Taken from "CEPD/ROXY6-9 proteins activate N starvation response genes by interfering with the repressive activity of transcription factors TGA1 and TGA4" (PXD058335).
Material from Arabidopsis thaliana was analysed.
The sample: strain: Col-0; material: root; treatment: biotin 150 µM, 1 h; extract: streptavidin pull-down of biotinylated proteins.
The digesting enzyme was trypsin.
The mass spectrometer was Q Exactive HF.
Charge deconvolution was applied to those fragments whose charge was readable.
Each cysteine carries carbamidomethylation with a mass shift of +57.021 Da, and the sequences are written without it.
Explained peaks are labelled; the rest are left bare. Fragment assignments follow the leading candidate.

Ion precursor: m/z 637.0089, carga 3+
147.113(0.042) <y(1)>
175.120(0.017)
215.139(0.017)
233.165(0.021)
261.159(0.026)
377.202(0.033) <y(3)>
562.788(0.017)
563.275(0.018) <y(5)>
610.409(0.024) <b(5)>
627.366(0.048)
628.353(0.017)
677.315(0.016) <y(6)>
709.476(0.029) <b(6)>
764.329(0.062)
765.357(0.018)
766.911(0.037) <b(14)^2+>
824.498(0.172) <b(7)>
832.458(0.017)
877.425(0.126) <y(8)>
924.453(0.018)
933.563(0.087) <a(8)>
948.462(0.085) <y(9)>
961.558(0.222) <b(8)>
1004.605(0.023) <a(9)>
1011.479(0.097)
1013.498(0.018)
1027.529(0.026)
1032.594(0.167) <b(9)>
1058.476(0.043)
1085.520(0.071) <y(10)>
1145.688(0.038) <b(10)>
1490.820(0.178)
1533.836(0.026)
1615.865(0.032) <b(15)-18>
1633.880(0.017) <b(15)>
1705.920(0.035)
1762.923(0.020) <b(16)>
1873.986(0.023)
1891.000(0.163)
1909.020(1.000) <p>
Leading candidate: LRQVIVDHALSNGETEK, 99%
Molecular formula: C81H137N25O28; Share of listed intensity explained: 72%; Backbone bonds with an ion: 11 of 16; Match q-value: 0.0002; Order not fixed by the main ion series: L1-I5, G13-E14